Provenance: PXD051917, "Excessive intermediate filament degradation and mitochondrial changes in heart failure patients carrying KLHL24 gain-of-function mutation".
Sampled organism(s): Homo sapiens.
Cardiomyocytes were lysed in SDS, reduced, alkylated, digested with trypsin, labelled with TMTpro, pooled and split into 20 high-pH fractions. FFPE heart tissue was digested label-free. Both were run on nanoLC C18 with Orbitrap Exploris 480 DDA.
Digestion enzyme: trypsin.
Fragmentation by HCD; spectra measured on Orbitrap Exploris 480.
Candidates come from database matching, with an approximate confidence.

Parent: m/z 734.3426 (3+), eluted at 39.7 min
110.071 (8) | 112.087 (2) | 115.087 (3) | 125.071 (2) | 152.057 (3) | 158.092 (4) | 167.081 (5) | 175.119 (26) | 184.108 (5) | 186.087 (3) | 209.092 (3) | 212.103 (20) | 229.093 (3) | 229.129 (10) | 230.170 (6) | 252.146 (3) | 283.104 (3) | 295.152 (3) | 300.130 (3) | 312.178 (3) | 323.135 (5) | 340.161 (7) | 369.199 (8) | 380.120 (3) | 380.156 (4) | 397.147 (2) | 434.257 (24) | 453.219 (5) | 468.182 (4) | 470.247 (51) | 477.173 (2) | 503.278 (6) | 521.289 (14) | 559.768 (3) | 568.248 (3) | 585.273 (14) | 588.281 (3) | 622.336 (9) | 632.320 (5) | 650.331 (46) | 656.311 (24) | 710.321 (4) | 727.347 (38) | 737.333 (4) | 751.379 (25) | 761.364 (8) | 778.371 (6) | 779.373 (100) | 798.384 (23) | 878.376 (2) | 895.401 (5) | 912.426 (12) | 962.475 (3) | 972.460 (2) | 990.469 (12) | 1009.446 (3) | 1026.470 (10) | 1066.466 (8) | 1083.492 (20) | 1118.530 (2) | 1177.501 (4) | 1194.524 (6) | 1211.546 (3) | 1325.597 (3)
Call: (+304.21)-ESEEPNQGNNAAADTGHR [99%]
Modified residues: a TMTpro tag on the N-terminus; Molecular formula: C81[13C]7H138N28[15N]2O36; Calculated mass: 2200.0066 Da; Mass error: -0.3 ppm; Cleavages seen: 17 of 17; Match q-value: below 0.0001; Protein's organism: Homo sapiens; Precursor neutral mass: 2200.006 Da
Fragment matches: 175.119 (y1), 312.178 (y2), 369.199 (y3), 470.247 (y4), 585.273 (y5), 656.311 (y6), 727.347 (y7), 798.384 (y8), 912.426 (y9), 1026.470 (y10), 1083.492 (y11), 1211.546 (y12), 1325.597 (y13), 434.257 (b1), 521.289 (b2), 650.331 (b3), 779.373 (b4), 990.469 (b6), 1118.530 (b7), 158.092 (y1-NH3), 295.152 (y2-NH3), 453.219 (y4-NH3), 568.248 (y5-NH3), 710.321 (y7-NH3), 895.401 (y9-NH3), 1009.446 (y10-NH3), 1066.466 (y11-NH3), 1194.524 (y12-NH3), 503.278 (b2-H2O), 632.320 (b3-H2O), 761.364 (b4-H2O), 972.460 (b6-H2O), 622.336 (a3), 751.379 (a4), 962.475 (a6), 184.108 (int. PN-CO), 186.087 (int. QG), 212.103 (int. PN), 229.093 (int. NN), 300.130 (int. NQG), 340.161 (int. PNQ), 110.071 (immonium H), 112.087 (immonium R-NH3)